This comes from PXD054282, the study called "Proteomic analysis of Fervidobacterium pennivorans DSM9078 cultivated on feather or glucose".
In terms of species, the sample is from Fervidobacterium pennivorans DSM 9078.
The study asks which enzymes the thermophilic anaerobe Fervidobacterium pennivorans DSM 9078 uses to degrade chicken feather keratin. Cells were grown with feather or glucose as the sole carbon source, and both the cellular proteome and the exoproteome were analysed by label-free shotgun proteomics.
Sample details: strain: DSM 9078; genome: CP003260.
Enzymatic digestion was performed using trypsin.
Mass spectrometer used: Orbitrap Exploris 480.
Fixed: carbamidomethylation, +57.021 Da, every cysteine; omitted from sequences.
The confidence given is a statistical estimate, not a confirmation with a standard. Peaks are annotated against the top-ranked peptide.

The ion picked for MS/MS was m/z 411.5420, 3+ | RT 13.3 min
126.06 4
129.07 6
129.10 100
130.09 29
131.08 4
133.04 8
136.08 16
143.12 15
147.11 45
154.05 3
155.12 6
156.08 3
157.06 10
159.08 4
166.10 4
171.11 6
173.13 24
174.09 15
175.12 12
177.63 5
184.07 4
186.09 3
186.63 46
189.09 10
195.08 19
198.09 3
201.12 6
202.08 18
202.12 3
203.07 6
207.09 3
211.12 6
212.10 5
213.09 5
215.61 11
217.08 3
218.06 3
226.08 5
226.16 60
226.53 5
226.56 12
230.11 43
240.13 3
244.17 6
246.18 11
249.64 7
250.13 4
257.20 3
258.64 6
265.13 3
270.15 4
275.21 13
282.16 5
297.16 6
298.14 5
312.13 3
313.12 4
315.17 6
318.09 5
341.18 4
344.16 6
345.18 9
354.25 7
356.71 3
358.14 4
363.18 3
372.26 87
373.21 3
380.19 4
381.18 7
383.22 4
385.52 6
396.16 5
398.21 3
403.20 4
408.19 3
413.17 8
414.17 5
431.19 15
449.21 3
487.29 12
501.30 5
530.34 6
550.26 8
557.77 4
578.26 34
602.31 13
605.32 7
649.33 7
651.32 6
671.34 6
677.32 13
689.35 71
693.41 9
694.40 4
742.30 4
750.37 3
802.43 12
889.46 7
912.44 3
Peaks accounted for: y1-H2O 129.10; y1-NH3 130.09; y1 147.11; y3++ 186.63; a2 202.12; b2-H2O 212.10; b2-NH3 213.09; b2 230.11; y2-H2O 257.20; y2 275.21; NSI-H2O internal 297.16; NSI internal 315.17; SDD internal 318.09; b3 344.16; y6++ 345.18; y3-H2O 354.25; y3 372.26; a4 403.20; b4 431.19; y4 487.29; y10-NH3++ 557.77; y5 602.31; y6-H2O 671.34; y6 689.35; y7 802.43; y8 889.46
Possible identities:
#1 TQNSISDDPKK 0.99
Modified residues: none
Molecular formula: C50H85N15O21
Monoisotopic mass: 1231.6044 Da
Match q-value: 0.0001
Protein: Formate--tetrahydrofolate ligase (fhs, H9UD42)
Measured neutral mass: 1231.604 Da